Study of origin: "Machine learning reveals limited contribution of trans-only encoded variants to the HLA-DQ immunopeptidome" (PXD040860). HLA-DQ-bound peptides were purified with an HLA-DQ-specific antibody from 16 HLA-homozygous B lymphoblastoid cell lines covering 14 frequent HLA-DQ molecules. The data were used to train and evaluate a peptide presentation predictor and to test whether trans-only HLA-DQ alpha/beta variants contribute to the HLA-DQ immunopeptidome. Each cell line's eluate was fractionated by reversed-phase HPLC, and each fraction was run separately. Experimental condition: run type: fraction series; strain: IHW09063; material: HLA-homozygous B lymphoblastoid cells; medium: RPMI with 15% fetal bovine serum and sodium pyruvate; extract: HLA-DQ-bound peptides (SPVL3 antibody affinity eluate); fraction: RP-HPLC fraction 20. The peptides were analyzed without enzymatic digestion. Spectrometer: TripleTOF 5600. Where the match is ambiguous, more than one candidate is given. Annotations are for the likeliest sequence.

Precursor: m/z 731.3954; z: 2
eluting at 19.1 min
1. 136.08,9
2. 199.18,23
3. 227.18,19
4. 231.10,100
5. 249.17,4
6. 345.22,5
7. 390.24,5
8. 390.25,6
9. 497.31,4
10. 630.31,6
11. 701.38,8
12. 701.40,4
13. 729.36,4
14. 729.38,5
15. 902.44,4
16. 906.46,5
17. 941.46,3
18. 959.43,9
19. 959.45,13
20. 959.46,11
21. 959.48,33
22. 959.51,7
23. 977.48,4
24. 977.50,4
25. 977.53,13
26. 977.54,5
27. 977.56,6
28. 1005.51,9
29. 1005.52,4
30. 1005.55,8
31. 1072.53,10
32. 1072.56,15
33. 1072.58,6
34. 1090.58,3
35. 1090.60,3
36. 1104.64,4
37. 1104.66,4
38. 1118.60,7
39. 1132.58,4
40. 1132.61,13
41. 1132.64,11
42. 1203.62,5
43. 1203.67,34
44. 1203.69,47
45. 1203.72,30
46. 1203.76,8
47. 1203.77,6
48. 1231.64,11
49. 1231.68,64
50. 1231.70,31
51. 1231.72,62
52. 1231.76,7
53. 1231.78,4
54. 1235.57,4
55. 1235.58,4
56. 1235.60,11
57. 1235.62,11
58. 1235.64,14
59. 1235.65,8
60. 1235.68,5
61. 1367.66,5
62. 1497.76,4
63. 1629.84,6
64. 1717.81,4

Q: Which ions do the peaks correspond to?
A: 136.08 [immonium Y], 199.18 [a2+], 227.18 [b2+], 231.10 [y2+], 390.24 [b3+], 902.44 [y9+], 941.46 [y10-H2O+], 959.46 [y10+], 1072.53 [y11+], 1132.61 [b11+], 1203.69 [a12+], 1231.68 [b12+], 1235.60 [y12+]

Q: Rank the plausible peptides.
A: LIYLGSNRASGVPD (confidence 99%)

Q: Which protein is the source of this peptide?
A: Immunoglobulin kappa variable 2D-28 (IGKV2D-28, P01615), residues 72 to 85.

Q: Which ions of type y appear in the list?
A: y2, y9, y10, y11 and y12.